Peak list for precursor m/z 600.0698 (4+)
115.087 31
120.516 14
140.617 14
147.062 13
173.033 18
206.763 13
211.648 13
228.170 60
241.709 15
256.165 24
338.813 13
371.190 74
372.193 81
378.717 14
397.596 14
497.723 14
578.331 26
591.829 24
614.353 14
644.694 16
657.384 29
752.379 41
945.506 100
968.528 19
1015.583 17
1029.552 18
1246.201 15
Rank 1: [+229.1629]-NLEAVETLGSTSTIC[+71.0371]SDK[+229.1629]
Chance of being right: 60%
Precursor neutral mass: 2396.250 Da
Peaks accounted for: 578.331 (y3), 657.384 (b4), 752.379 (y4), 968.528 (b7-H2O)

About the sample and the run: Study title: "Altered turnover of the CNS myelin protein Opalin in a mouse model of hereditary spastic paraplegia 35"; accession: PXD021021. The sample was taken from Mus musculus. Recorded for this sample: material: brain myelin; mixed conditions: wild type and FA2H knockout at 6, 13 and 17 months. Proteins were proteolysed with trypsin. Data were collected on LTQ Orbitrap Velos. Fragment peaks have been charge-reduced to 1+ wherever their charge could be determined.